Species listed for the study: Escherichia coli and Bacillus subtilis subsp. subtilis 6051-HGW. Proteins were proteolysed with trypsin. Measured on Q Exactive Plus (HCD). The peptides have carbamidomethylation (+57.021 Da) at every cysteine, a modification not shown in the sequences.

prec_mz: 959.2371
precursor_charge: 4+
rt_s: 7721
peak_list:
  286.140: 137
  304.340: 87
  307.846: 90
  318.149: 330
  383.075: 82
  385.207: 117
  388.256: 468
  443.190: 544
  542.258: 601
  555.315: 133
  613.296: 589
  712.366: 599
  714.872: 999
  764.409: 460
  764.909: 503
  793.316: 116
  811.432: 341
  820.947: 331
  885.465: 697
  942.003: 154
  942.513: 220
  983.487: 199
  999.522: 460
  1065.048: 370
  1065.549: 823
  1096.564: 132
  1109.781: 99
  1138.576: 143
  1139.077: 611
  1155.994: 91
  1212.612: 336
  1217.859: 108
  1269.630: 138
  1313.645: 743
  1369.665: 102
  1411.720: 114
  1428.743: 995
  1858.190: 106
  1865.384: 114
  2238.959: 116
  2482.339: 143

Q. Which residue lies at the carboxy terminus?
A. Lysine, i.e. K.

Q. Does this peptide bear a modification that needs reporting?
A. Negative.

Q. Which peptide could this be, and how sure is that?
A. DAQQVAVVDGLISDFFMDIELVPVDTVREEDGLAK
Match confidence: 0.99

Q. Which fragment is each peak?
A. 388.256 is y4, 1428.743 is y13, 714.872 is y13^2+, 764.409 is y14^2+, 820.947 is y15^2+, 885.465 is y16^2+, 942.003 is y17^2+, 999.522 is y18^2+, 1065.048 is y19^2+, 1138.576 is y20^2+, 1269.630 is y22^2+, 443.190 is b4, 542.258 is b5, 613.296 is b6, 712.366 is b7, 811.432 is b8, 983.487 is b10, 1096.564 is b11, 1411.720 is b14, 286.140 is internal DGL, 385.207 is internal AVVD, 764.909 is y14^2+ M+1, 942.513 is y17^2+ M+1, 1065.549 is y19^2+ M+1

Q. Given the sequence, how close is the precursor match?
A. We calculate m/z 959.2343, so the error is +2.9 ppm.

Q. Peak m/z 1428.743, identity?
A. Peak m/z 1428.743 -> y13: the last 13 residues (PVDTVREEDGLAK), charge 1+.